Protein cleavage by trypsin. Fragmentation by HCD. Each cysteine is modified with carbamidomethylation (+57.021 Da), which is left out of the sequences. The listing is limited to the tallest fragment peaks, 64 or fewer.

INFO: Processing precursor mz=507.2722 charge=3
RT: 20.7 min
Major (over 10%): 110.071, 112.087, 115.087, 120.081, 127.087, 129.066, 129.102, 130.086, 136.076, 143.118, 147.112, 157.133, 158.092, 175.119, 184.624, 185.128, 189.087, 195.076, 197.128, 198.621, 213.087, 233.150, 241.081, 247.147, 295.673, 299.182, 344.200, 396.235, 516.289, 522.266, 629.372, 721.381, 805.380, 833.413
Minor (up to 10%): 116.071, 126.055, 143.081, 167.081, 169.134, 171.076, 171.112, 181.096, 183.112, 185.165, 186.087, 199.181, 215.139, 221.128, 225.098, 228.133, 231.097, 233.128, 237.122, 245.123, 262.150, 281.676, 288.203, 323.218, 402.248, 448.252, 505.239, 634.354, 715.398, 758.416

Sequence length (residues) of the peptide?
14 residues long.

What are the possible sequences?
AARPPPPPVDPYSR - near certain

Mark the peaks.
[(175.119, "y1"), (262.150, "y2"), (522.266, "y4"), (833.413, "y7"), (143.081, "b2"), (299.182, "b3"), (396.235, "b4"), (198.621, "b4²⁺"), (247.147, "b5²⁺"), (295.673, "b6²⁺"), (344.200, "b7²⁺"), (158.092, "y1-NH3"), (245.123, "y2-NH3"), (505.239, "y4-NH3"), (115.087, "a2"), (112.087, "imm R-NH3"), (136.076, "imm Y")]

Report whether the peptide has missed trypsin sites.
Missed cleavages: none.

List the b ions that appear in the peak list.
b2, b3, b4, b5, b6 and b7.